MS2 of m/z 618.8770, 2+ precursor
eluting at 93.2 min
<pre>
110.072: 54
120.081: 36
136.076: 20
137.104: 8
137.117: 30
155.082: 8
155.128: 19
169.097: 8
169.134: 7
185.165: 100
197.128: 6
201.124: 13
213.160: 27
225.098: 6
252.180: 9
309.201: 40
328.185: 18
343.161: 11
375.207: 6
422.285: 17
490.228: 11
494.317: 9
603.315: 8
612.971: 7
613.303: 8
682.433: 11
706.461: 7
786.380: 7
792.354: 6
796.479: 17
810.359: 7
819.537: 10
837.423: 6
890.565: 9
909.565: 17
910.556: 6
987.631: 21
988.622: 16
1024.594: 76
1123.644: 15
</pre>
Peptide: IVDLNFLIGPK(+8)
Chance of being right: 99%
PTMs: a heavy SILAC label on K11; Formula: C53[13C]6H97N11[15N]2O15; Calculated monoisotopic mass: 1235.7369 Da; Precursor mass error: +2.1 ppm; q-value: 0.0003; Protein: General transcription and DNA repair factor IIH helicase/translocase subunit XPB (ERCC3, P19447)
Ions assigned: 185.17: a2, 1024.59: y9, 309.20: y3, 120.08: F immonium, 137.12: y1-H2O, 213.16: b2, 155.13: y1, 328.19: b3, 909.57: y8, 422.29: y4, 796.48: y7, 1123.64: y10, 490.23: int DLNF, 682.43: y6, 343.16: int DLN, 252.18: y2, 155.08: int GP

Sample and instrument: Taxon: Homo sapiens. Sample details: strain: SNU-1; material: cells; health: stomach cancer; fraction: fraction 7. The protease here was trypsin. Instrument used: Q Exactive. Fragmentation used: HCD.